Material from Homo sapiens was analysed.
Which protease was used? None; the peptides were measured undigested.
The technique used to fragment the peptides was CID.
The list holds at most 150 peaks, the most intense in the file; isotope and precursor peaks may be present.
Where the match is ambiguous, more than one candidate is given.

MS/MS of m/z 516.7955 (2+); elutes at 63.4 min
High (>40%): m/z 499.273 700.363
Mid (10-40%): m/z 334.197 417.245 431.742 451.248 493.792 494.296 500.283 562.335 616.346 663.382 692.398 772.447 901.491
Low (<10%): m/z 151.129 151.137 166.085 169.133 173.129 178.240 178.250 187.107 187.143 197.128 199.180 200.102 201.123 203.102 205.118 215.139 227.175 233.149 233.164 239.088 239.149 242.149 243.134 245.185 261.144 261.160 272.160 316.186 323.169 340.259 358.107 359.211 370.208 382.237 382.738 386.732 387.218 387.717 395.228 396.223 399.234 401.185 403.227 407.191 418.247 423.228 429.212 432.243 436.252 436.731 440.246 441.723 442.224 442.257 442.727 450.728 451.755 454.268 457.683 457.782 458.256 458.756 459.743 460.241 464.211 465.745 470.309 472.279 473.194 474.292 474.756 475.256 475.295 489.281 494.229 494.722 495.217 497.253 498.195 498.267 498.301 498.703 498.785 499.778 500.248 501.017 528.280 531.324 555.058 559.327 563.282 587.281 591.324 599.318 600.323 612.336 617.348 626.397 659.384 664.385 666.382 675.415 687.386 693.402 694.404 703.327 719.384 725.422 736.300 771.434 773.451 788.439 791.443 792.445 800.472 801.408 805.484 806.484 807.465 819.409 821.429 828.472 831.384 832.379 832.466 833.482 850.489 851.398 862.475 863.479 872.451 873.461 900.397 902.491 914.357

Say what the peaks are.
261.144: y2 +EI; 417.245: y3 +R; 663.382: y5 +FV; 791.443: y6 +Q; 396.223: y6(2+); 862.475: y7 +A; 431.742: y7(2+); 242.149: b3 +GLA; 370.208: b4 +Q; 616.346: b6 +FV; 772.447: b7 +R; 901.491: b8 +E; 451.248: b8(2+); 243.134: y2-H2O; 399.234: y3-H2O; 498.301: y4-H2O; 387.218: y6-H2O(2+); 423.228: y7-NH3(2+); 500.248: b5-NH3; 599.318: b6-NH3; 200.102: int. AQ; 387.717: y6-H2O(2+) iso1; 418.247: y3 iso1; 432.243: y7(2+) iso1; 600.323: b6-NH3 iso1; 617.348: b6 iso1; 664.385: y5 iso1; 773.451: b7 iso1; 792.445: y6 iso1; 863.479: y7 iso1; 902.491: b8 iso1

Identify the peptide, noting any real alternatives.
GLAQFVREI
Match confidence: 0.99

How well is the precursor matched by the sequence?
Since the calculated m/z is 516.7955, the error works out to +0.1 ppm.